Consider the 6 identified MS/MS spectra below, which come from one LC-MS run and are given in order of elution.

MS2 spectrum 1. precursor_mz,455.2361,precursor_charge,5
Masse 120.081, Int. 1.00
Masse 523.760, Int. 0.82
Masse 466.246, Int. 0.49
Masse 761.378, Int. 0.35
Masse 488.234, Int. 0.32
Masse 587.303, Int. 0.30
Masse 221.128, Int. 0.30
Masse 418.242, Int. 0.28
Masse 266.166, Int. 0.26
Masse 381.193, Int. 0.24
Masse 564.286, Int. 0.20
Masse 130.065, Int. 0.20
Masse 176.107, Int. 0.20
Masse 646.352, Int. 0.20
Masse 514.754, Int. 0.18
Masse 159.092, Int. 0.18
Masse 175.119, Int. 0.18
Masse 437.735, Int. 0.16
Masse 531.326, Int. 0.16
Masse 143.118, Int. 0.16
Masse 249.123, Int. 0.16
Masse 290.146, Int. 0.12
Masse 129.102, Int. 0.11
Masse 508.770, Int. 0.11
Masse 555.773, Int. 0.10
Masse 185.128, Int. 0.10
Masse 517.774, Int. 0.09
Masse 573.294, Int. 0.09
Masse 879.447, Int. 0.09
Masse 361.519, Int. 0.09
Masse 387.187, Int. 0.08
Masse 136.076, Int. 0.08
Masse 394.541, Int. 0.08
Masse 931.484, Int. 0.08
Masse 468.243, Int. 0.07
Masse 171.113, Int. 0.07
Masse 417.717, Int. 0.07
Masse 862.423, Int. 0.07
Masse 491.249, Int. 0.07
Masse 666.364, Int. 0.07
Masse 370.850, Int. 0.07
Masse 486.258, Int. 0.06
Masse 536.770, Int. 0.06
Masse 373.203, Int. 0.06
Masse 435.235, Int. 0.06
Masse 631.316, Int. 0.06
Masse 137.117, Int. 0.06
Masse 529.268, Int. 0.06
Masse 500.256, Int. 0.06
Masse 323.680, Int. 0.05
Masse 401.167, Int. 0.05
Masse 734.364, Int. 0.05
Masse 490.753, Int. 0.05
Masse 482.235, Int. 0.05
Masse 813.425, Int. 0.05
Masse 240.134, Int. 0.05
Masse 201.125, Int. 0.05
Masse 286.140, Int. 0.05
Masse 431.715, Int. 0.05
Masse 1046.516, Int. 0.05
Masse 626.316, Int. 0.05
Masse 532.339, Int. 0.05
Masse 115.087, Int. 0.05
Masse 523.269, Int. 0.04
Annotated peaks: 120.08 is immonium F | 143.12 is int(GI-28) | 159.09 is immonium W | 171.11 is int(GI) | 175.12 is y1 | 221.13 is a2 | 249.12 is b2 | 266.17 is y4(2+) | 286.14 is int(N(+0.98)GL) | 290.15 is y2 | 323.68 is y5(2+) | 381.19 is y6(2+) | 401.17 is int(N(+0.98)GLD) | 418.24 is y3 | 437.74 is y7(2+) | 466.25 is y8(2+) | 491.25 is b8-18(2+) | 500.26 is b8(2+) | 514.75 is y9-18(2+) | 523.76 is y9(2+) | 531.33 is y4 | 555.77 is b9-17(2+) | 564.29 is b9(2+) | 573.29 is y10(2+) | 646.35 is y5 | 761.38 is y6 | 813.43 is b7 | 931.48 is y8 | 1046.52 is y9
Putative IDs:
1) FTGIKHEWQVN(+0.98)GLDDIKDR - 99%
Elemental formula: C101H154N28O32
Mass error: +6.9 ppm
Matched intensity: 66%
Bonds covered: 13 of 18
Taxon: Homo sapiens
Observed mass: 2271.144 Da

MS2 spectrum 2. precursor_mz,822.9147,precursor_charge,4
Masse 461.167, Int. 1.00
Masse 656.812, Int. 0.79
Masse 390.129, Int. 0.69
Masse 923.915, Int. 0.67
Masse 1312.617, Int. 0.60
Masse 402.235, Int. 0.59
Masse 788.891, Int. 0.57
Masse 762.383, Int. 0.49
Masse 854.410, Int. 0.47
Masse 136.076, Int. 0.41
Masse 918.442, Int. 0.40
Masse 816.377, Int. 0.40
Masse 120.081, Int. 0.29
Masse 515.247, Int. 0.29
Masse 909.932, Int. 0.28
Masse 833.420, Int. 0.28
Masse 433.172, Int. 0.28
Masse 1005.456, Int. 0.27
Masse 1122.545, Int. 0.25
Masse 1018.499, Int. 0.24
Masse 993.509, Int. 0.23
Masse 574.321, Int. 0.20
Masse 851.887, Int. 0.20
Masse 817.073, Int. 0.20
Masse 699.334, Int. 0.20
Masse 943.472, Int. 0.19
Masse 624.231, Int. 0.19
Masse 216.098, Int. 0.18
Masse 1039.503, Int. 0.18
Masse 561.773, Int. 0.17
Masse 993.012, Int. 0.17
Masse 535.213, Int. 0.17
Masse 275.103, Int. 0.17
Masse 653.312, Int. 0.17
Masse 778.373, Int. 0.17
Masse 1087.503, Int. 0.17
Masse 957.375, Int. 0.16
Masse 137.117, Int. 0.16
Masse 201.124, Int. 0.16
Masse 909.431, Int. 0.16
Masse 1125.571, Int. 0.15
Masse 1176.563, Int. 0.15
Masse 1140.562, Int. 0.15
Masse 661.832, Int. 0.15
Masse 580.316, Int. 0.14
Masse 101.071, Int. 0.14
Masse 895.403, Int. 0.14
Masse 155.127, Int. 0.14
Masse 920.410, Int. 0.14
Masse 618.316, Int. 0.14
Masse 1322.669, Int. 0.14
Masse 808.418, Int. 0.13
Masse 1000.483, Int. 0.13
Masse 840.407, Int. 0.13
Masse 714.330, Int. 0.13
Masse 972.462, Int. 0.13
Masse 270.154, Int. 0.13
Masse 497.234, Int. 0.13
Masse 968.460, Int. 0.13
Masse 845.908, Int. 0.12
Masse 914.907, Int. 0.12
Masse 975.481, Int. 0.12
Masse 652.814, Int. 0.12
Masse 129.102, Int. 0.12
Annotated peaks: 101.07 is immonium Q | 129.10 is y1-18 | 216.10 is int(GAS) | 402.24 is y4 | 497.23 is b5-18 | 515.25 is b5 | 574.32 is y6 | 762.38 is y8 | 788.89 is y17(2+) | 817.07 is y25(3+) | 833.42 is y9 | 840.41 is b8 | 845.91 is y18-17(2+) | 854.41 is y18(2+) | 909.43 is y19-18(2+) | 909.93 is y19-17(2+) | 918.44 is y19(2+) | 943.47 is y10-18 | 968.46 is b9 | 1018.50 is y21(2+) | 1039.50 is b10 | 1122.55 is b11-18 | 1125.57 is y23(2+) | 1140.56 is b11 | 1176.56 is y13 | 1322.67 is b13-18
Putative IDs:
1) LGTDQPLDQATISLQMGTNKGASQAGMTAPGTK - 90%
Elemental formula: C136H230N40O50S2
Mass error: +5.2 ppm
Matched intensity: 39%
Bonds covered: 14 of 32
Taxon: Homo sapiens
Observed mass: 3287.630 Da

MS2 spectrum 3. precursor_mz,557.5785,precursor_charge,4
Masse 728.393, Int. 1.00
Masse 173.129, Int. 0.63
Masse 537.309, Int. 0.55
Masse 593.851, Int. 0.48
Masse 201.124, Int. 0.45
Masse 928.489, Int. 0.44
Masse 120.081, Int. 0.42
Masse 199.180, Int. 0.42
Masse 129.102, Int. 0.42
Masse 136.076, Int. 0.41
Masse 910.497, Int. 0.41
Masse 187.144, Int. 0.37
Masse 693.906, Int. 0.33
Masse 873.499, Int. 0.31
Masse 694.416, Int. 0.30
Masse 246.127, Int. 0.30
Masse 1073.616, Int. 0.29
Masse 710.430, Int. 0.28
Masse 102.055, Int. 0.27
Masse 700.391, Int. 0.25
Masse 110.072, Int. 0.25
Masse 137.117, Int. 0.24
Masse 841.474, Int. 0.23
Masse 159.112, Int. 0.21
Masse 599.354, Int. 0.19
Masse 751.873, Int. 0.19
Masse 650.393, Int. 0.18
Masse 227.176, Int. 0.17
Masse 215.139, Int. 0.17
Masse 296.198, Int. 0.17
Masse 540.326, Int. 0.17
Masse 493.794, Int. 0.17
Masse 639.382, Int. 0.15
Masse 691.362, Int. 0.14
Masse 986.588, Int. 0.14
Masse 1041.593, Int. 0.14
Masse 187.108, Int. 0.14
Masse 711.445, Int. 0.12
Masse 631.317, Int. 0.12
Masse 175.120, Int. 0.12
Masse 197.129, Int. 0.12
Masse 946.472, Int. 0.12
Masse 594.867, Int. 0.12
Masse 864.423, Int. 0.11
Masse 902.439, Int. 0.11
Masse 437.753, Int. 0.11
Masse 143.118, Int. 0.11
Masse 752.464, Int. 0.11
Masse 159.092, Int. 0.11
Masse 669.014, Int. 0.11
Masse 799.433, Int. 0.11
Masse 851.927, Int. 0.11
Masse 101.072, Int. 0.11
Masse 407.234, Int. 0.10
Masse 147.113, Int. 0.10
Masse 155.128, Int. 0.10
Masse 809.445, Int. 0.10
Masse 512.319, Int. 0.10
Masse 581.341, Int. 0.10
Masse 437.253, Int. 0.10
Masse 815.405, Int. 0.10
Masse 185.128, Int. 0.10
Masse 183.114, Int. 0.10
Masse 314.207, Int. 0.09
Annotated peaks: 101.07 is immonium Q | 102.06 is immonium E | 110.07 is immonium H | 129.10 is y1-18 | 136.08 is immonium Y | 147.11 is y1 | 173.13 is int(LS-28) | 183.11 is int(LS-18) | 199.18 is int(LL-28) | 201.12 is int(LS) | 227.18 is int(LL) | 296.20 is int(LSL-18) | 314.21 is int(LSL) | 437.25 is y7(2+) | 493.79 is y8(2+) | 512.32 is b4 | 537.31 is y9(2+) | 540.33 is y4 | 581.34 is b5-18 | 593.85 is y10(2+) | 599.35 is b5 | 650.39 is y11(2+) | 693.91 is y12(2+) | 710.43 is y6 | 728.39 is b6 | 841.47 is b7 | 873.50 is y7 | 910.50 is b8-18 | 986.59 is y8 | 1041.59 is b9 | 1073.62 is y9
Putative IDs:
1) LRELSELSLLSLYGIHKQK - 99%
Elemental formula: C101H171N27O29
Mass error: +5.1 ppm
Matched intensity: 61%
Bonds covered: 12 of 18
Taxon: Homo sapiens
Observed mass: 2226.285 Da

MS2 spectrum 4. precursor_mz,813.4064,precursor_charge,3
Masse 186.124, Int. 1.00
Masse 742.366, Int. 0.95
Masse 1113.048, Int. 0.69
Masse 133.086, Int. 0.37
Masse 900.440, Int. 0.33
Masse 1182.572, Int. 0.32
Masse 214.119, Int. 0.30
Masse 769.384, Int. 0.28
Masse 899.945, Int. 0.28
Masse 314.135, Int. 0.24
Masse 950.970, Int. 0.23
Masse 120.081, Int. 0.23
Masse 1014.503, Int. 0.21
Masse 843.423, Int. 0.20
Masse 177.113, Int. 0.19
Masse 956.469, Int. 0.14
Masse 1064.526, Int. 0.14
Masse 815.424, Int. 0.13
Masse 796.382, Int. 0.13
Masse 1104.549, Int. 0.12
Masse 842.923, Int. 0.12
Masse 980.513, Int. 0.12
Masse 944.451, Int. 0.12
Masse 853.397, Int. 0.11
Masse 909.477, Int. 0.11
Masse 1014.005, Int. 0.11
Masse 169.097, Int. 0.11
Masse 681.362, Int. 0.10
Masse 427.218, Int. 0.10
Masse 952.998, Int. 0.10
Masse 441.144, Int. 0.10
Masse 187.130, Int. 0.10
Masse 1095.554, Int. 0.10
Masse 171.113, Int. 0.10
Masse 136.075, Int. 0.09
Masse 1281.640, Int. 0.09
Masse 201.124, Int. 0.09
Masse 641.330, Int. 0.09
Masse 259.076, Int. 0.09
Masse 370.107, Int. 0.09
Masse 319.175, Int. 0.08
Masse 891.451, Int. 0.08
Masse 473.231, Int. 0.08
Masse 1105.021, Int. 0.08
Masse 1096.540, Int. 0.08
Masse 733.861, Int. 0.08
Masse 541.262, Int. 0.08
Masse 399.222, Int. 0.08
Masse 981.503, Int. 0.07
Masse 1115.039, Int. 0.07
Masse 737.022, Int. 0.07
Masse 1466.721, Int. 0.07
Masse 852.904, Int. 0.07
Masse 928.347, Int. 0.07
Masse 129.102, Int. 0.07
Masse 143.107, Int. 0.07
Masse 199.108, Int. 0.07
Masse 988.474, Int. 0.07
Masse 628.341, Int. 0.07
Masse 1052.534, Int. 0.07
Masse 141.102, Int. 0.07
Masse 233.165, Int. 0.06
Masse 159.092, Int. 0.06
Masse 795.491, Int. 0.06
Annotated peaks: 120.08 is immonium F | 171.11 is int(AV) | 186.12 is a2 | 199.11 is int(PT) | 214.12 is b2 | 314.14 is int(PTD) | 319.18 is y3 | 427.22 is int(PTDI) | 541.26 is int(PTDIN) | 641.33 is y12(2+) | 681.36 is y6 | 733.86 is y14(2+) | 742.37 is y21(3+) | 769.38 is y15(2+) | 796.38 is y7 | 842.92 is y16(2+) | 843.42 is y16(2+)+i | 891.45 is y8-18 | 899.95 is y17(2+) | 900.44 is y17(2+)+i | 909.48 is y8 | 956.47 is y18(2+) | 980.51 is y9 | 1014.01 is y19(2+) | 1014.50 is y19(2+)+i | 1064.53 is y20(2+) | 1095.55 is y10 | 1104.55 is y21-17(2+) | 1113.05 is y21(2+) | 1182.57 is y11 | 1281.64 is y12 | 1466.72 is y14
Putative IDs:
1) NVPTDINFANAVSDALDSFKSGR - 99%
Elemental formula: C105H164N30O37
Mass error: +4.1 ppm
Matched intensity: 69%
Bonds covered: 16 of 22
Taxon: Homo sapiens
Observed mass: 2437.197 Da

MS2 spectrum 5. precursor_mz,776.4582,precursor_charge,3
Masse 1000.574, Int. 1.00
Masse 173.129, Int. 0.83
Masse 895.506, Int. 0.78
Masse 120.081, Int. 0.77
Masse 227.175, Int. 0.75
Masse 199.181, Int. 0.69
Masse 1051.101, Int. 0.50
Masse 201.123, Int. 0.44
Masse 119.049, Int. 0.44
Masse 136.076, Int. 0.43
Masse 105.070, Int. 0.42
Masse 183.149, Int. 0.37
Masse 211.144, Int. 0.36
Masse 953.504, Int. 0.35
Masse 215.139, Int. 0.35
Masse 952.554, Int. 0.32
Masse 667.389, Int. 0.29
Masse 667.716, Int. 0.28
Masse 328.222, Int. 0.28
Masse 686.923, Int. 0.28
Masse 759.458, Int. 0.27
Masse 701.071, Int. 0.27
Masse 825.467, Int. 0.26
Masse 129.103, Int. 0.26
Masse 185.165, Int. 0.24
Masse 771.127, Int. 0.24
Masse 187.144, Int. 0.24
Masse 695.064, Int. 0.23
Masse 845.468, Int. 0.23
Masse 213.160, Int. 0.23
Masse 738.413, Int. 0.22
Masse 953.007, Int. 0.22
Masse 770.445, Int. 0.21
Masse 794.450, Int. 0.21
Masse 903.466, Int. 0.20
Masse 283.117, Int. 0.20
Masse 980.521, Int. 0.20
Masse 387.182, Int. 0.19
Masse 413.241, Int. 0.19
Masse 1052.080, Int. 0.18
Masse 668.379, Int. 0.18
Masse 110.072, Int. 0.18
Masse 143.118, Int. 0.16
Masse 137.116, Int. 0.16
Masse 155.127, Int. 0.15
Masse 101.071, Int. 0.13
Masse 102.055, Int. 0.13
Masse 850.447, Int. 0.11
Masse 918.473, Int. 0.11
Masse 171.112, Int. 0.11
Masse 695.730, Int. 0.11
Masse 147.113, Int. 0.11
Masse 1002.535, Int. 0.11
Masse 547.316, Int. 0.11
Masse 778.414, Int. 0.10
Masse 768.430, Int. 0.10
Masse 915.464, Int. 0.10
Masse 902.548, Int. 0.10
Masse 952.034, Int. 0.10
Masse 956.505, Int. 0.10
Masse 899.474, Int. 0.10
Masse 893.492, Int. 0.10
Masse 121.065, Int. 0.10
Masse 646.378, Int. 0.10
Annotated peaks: 101.07 is immonium Q | 102.06 is immonium E | 199.18 is a2 | 227.18 is b2 | 328.22 is b3 | 413.24 is int(TPIT) | 547.32 is y5 | 770.45 is precursor-18(3+) | 794.45 is y14(2+) | 825.47 is b15-18(2+) | 895.51 is y16(2+) | 952.03 is y17(2+) | 1000.57 is y18(2+) | 1051.10 is y19(2+)
Putative IDs:
1) LLTPITTLTSEQIQKLLASTR - 90%
Elemental formula: C103H183N27O33
Mass error: +2.4 ppm
Matched intensity: 31%
Bonds covered: 6 of 20
Taxon: Homo sapiens
Observed mass: 2326.353 Da

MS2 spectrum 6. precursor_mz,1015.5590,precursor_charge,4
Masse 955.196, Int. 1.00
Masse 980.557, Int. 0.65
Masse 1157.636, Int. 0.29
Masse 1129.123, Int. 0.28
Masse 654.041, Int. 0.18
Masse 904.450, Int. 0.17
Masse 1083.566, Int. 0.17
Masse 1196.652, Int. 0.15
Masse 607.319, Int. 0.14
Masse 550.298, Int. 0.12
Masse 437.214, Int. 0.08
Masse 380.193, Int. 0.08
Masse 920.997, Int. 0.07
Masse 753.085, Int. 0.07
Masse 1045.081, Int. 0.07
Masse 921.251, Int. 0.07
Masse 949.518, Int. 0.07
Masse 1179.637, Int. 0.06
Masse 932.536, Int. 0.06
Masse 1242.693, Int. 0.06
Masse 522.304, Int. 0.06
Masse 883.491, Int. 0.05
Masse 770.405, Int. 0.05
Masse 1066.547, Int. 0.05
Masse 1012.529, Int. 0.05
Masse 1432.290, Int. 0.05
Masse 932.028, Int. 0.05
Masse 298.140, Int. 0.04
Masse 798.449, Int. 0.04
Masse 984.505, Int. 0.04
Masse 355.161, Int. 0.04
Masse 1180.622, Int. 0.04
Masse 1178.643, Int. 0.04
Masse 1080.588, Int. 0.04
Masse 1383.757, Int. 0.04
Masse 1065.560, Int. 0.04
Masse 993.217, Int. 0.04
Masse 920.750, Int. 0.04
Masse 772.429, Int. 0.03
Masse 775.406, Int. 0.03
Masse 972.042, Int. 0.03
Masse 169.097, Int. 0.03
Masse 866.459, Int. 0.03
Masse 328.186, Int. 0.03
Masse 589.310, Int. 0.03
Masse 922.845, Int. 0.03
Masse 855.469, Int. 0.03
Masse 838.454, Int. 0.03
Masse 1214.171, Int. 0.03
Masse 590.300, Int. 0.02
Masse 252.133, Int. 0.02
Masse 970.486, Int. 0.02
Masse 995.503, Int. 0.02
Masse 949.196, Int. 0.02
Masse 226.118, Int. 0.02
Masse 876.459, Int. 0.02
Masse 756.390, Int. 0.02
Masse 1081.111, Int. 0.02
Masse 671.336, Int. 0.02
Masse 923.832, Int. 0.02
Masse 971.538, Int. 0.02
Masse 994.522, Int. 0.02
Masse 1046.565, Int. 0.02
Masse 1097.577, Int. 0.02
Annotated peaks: 169.10 is int(PA) | 226.12 is int(PQ) | 252.13 is int(PPG) | 298.14 is int(PAE) | 328.19 is b3 | 355.16 is int(GPAE) | 380.19 is int(PPGQ) | 437.21 is int(PPGQG) | 550.30 is int(PPGQGL) | 654.04 is y18(3+) | 753.09 is y21(3+) | 770.41 is b8 | 798.45 is y14(2+) | 866.46 is b9-17 | 883.49 is b9 | 922.85 is y27(3+) | 932.03 is y17(2+) | 932.54 is y17(2+)+i | 955.20 is y28(3+) | 971.54 is y18-18(2+) | 972.04 is y18-17(2+) | 980.56 is y18(2+) | 994.52 is b10-18 | 995.50 is b10-17 | 1012.53 is b10 | 1045.08 is y19(2+) | 1065.56 is b11-18 | 1066.55 is b11-17 | 1080.59 is y20(2+) | 1083.57 is b11 | 1129.12 is y21(2+) | 1157.64 is y22(2+) | 1178.64 is b12-18 | 1179.64 is b12-17 | 1196.65 is b12 | 1214.17 is y23(2+) | 1242.69 is y24(2+) | 1383.76 is y27(2+) | 1432.29 is y28(2+)
Putative IDs:
1) VLDLSGNALEALPPGQGLGPAEPPGLPQLQSLNLSGNRLR - 90%
Elemental formula: C178H296N52O56
Mass error: +3.8 ppm
Matched intensity: 79%
Bonds covered: 16 of 39
Taxon: Homo sapiens
Observed mass: 4058.207 Da

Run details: Sample origin: Homo sapiens. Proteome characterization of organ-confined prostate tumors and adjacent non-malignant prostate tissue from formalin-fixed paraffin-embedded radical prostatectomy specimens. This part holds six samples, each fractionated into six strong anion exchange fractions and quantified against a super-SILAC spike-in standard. The sample: material: prostate tissue, FFPE radical prostatectomy; extract: whole cell protein extract, FASP digest; method: super-SILAC spike-in, SAX fractionation, Q Exactive. Cleavage enzyme: trypsin. Fragmentation was done with HCD.